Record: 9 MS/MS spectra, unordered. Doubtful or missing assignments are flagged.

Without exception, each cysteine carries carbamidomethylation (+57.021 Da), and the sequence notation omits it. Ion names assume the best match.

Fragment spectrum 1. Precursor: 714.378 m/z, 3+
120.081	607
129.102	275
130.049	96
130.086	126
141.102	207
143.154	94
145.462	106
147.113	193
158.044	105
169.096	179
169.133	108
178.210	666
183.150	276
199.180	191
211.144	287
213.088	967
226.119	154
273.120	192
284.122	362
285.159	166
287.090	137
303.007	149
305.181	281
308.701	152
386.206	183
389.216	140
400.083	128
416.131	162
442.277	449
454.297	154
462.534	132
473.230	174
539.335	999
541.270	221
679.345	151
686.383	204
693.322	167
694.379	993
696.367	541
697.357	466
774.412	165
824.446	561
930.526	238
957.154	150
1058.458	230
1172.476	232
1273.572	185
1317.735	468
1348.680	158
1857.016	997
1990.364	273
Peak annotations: 147.11 is y1, 694.38 is y6, 1317.74 is y12, 774.41 is y14²⁺, 1857.02 is y17, 169.10 is b2, 284.12 is b3, 129.10 is y1-H2O, 130.09 is y1-NH3, 141.10 is a2, 389.22 is internal KPY
What it could be:
1. APDPIVDDPVEAVKPYTSVK selected as M+1 (prob. 90%)
Molecular formula: C97H154N22O32
Protein match: Protein wings apart-like isoform X1 (LOC113496351, A0A7E5VST7)

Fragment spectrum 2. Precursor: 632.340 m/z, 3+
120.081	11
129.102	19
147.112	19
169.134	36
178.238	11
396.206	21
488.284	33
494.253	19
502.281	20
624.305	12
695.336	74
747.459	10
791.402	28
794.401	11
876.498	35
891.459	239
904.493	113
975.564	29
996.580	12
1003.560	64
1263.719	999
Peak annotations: 147.11 is y1, 624.31 is y5, 695.34 is y6, 794.40 is y7, 891.46 is y8, 791.40 is b6, 396.21 is b6²⁺, 904.49 is b7, 1003.56 is b8, 502.28 is b8²⁺, 129.10 is y1-H2O, 876.50 is a7, 975.56 is a8, 120.08 is imm(F)
What it could be:
1. KFTREEIVPVAAQYDK selected as M+1 (prob. 90%)
Molecular formula: C86H136N22O26

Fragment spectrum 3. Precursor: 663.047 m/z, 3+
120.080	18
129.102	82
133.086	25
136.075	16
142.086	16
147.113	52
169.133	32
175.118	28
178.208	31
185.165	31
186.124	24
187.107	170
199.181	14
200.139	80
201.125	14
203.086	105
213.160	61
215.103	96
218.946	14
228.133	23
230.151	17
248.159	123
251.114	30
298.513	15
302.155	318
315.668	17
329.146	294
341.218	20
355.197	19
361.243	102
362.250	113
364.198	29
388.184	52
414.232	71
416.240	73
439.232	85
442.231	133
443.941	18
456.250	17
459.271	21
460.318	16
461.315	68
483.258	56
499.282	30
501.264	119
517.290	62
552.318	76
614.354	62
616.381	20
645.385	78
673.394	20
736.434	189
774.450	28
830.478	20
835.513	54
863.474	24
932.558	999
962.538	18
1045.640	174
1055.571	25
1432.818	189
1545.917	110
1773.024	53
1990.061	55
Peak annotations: 175.12 is y1, 439.23 is y3, 552.32 is y4, 736.43 is y6, 835.51 is y7, 932.56 is y8, 1045.64 is y9, 673.39 is y12²⁺, 1432.82 is y13, 1545.92 is y14, 1773.02 is y16, 215.10 is b2, 329.15 is b3, 442.23 is b4, 1055.57 is b10, 187.11 is a2, 186.12 is internal GK, 200.14 is internal NL-CO, 201.13 is internal LS, 228.13 is internal NL, 341.22 is internal NLL, 388.18 is internal SN[+0.9840]GK, 136.08 is imm(Y)
What it could be:
1. DVNLLSN[+0.9840]GKLPVALIYTR (prob. 85%)
2. something else (prob. 15%)
Molecular formula: C90H151N23O27
Protein match: NFX1-type zinc finger-containing protein 1-like (LOC113498514, A0A7E5W1E6)

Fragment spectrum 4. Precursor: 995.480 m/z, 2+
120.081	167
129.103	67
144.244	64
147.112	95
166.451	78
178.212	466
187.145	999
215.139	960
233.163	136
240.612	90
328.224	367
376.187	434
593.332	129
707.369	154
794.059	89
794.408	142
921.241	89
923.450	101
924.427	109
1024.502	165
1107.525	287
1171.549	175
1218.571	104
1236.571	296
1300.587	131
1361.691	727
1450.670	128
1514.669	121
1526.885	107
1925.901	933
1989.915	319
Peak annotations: 147.11 is y1, 593.33 is y5, 707.37 is y6, 794.41 is y7, 923.45 is y8, 1024.50 is y9, 1171.55 is y10, 1300.59 is y11, 1514.67 is y13, 215.14 is b2, 328.22 is b3, 129.10 is y1-H2O, 1236.57 is y11-CH4SO, 1450.67 is y13-CH4SO, 187.15 is a2, 376.19 is internal LFD, 120.08 is imm(F)
What it could be:
1. TILFDVEM[+15.9949]TESNFGELK selected as M+1 (prob. 99%)
Molecular formula: C88H137N19O31S
Protein match: Choline transporter-like protein (LOC113492525, A0A7E5VBZ3)

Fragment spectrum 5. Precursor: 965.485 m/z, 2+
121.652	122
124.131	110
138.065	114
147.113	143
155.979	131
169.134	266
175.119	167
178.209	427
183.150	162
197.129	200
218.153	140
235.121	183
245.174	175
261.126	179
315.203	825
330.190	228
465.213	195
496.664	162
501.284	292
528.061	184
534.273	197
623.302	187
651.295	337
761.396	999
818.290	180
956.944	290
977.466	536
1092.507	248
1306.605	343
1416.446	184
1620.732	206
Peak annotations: 147.11 is y1, 534.27 is y4, 761.40 is y6, 977.47 is y8, 1092.51 is y9, 1306.61 is y11, 1620.73 is y14, 197.13 is b2, 169.13 is a2
What it could be:
1. VPLSNIDVDTN[+0.9840]NLCNLK (prob. 85%)
2. VPLSNIDVDTNN[+0.9840]LCNLK (prob. 10%)
Localization is not certain.
Molecular formula: C81H136N22O30S
Protein match: Nesprin-1-like isoform X1 (LOC113497210, A0A7E5VVT2)

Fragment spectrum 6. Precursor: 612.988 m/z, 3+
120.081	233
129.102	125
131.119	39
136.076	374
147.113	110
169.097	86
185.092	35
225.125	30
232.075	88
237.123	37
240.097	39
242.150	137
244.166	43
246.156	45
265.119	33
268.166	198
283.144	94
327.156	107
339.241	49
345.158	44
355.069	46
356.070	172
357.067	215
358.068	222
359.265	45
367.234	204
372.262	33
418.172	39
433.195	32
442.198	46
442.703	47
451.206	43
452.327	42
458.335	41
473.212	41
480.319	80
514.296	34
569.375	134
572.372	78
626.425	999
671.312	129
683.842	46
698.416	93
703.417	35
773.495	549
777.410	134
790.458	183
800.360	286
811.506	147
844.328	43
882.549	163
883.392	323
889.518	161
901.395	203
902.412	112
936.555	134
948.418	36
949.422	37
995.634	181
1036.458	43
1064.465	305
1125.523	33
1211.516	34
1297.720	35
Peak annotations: 147.11 is y1, 359.27 is y3, 458.34 is y4, 626.43 is y6, 773.50 is y7, 936.56 is y8, 473.21 is b4, 671.31 is b6, 800.36 is b7, 901.40 is b8, 451.21 is b8²⁺, 1064.47 is b9, 129.10 is y1-H2O, 327.16 is b6-H2O²⁺, 883.39 is b8-H2O, 442.20 is b8-H2O²⁺, 169.10 is internal PA, 185.09 is internal SP, 237.12 is internal TY-CO, 265.12 is internal TY, 268.17 is internal PAV, 367.23 is internal PAVV, 480.32 is internal PAVVL, 120.08 is imm(F), 136.08 is imm(Y), 442.70 is b8-H2O²⁺+i
What it could be:
1. N[+0.9840]NRSPTETYFPAVVLK (prob. 65%)
2. NN[+0.9840]RSPTETYFPAVVLK (prob. 35%)
Localization is not certain.
Protein match: ATP-dependent RNA helicase (LOC113502953, A0A7E5WII5)

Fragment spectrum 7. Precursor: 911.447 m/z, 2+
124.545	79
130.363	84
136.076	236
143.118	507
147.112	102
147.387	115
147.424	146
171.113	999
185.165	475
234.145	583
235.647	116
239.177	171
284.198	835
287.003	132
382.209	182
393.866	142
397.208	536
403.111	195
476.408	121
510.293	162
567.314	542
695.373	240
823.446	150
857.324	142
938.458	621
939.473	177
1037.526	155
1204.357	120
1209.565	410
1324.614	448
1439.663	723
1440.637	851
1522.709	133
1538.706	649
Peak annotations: 147.11 is y1, 234.15 is y2, 397.21 is y3, 510.29 is y4, 567.31 is y5, 695.37 is y6, 938.46 is y8, 1037.53 is y9, 1209.57 is y11, 1324.61 is y12, 1538.71 is y14, 171.11 is b2, 284.20 is b3, 143.12 is a2, 403.11 is internal DDGD, 136.08 is imm(Y)
What it could be:
1. AVIVDDGDVDQQGLYSK (prob. 99%)
Molecular formula: C78H124N20O30
Termini: one end was not made by the enzyme

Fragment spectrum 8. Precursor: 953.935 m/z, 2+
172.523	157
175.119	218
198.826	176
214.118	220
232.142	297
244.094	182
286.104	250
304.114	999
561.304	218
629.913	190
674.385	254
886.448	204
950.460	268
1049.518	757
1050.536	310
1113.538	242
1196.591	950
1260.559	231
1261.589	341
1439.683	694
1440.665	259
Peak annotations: 175.12 is y1, 232.14 is y2, 561.30 is y5, 674.39 is y6, 950.46 is y8, 1113.54 is y9, 304.11 is b3, 1196.59 is y10-CH4SO, 1439.68 is y12-CH4SO, 286.10 is b3-H2O
What it could be:
1. STDVNEFYEM[+15.9949]LSEIGR selected as M+1 (prob. 90%)
Molecular formula: C81H124N20O31S

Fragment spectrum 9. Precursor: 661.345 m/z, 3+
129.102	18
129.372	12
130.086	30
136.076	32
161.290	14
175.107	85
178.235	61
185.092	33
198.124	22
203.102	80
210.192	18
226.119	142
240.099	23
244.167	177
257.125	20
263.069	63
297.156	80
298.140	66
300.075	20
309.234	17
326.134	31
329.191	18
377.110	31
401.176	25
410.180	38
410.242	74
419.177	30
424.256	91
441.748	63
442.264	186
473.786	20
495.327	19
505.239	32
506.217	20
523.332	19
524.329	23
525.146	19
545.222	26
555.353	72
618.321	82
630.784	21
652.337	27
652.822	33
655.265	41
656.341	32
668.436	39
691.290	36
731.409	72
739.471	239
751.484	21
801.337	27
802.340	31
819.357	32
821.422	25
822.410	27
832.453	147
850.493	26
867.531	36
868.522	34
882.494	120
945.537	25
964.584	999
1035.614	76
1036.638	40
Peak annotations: 244.17 is y2, 442.26 is y4, 555.35 is y5, 668.44 is y6, 739.47 is y7, 867.53 is y8, 964.58 is y9, 1035.61 is y10, 203.10 is b2, 419.18 is b4, 506.22 is b5, 691.29 is b7, 819.36 is b8, 129.10 is y1-H2O, 130.09 is y1-NH3, 424.26 is y4-H2O, 850.49 is y8-NH3, 473.79 is y9-H2O²⁺, 185.09 is b2-H2O, 545.22 is b6-H2O, 801.34 is b8-H2O, 175.11 is a2, 198.12 is internal PQ-CO, 226.12 is internal PQ, 257.13 is internal QQ, 297.16 is internal QAP, 401.18 is internal SGQQ, 410.24 is internal PQAL
What it could be:
1. TTTDSGQQQAPQALLPTPK (prob. 99%)
Molecular formula: C84H140N24O31
Protein match: RNA helicase (LOC113500999, A0A7E5WAT2)

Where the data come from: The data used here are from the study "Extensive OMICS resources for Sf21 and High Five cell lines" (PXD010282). The study covers Spodoptera frugiperda and Trichoplusia ni. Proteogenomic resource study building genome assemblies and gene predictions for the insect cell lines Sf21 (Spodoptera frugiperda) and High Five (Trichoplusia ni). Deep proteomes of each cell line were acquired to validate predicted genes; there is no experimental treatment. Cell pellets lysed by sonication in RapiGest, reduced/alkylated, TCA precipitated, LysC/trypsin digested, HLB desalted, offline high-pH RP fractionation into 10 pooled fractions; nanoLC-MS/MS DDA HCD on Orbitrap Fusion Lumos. Digest: trypsin. Fragment m/z values are singly charged equivalents where a charge could be assigned, and as recorded otherwise.